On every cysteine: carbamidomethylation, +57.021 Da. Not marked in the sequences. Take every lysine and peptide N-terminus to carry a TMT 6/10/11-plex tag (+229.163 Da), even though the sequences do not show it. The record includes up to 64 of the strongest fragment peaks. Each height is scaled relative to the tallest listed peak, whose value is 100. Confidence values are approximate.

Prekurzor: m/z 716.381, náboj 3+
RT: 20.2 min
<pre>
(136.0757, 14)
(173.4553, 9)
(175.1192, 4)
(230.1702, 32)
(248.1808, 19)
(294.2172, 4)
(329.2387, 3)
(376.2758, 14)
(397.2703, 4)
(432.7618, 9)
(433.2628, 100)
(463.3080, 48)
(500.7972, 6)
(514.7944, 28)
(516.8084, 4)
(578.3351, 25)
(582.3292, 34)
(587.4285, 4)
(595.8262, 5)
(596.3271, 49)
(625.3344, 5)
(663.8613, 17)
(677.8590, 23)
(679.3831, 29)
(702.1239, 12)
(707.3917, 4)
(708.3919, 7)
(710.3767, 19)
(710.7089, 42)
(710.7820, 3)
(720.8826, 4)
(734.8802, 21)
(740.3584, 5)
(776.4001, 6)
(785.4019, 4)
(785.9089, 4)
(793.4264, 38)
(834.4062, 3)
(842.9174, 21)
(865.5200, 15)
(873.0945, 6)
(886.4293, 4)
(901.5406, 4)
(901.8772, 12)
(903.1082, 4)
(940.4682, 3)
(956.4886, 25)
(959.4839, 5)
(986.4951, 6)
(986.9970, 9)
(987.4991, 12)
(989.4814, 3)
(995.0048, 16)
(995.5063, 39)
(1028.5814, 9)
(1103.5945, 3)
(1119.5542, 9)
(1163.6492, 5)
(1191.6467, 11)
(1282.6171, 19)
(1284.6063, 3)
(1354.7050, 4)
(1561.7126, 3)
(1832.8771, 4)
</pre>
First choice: KYDYYYNTDSK
Match probability: 99%
Modifications: only the fixed ones
Calculated mass: 2146.1191 Da
Share of listed intensity explained: 68%
Bonds covered: 9 of 10
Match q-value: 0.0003
Taxon: Homo sapiens
Residues whose order the peaks leave open: Y2-D3
Peak assignments: 136.08 -> Imm-Y; 230.17 -> intact tag; 294.22 -> b1++; 376.28 -> y1+; 433.26 -> b3++; 463.31 -> y2+; 514.79 -> b4++; 578.34 -> y3+; 587.43 -> b1+; 596.33 -> b5++; 677.86 -> b6++; 679.38 -> y4+; 710.38 -> p-H2O+++; 710.71 -> p-NH3+++; 734.88 -> b7++; 776.40 -> y5-NH3+; 785.40 -> b8++; 785.91 -> b8++ iso1; 793.43 -> y5+; 834.41 -> b9-NH3++; 842.92 -> b9++; 865.52 -> b3+; 886.43 -> b10++; 956.49 -> y6+; 1028.58 -> b4+; 1119.55 -> y7+; 1163.65 -> a5+; 1191.65 -> b5+; 1282.62 -> y8+; 1354.71 -> b6+

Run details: Sample source (organism): Homo sapiens. The sample: material: sperm from semen; clinical group: normal. The digesting enzyme was trypsin. For these measurements the instrument was Orbitrap Fusion and fragmentation was done by HCD.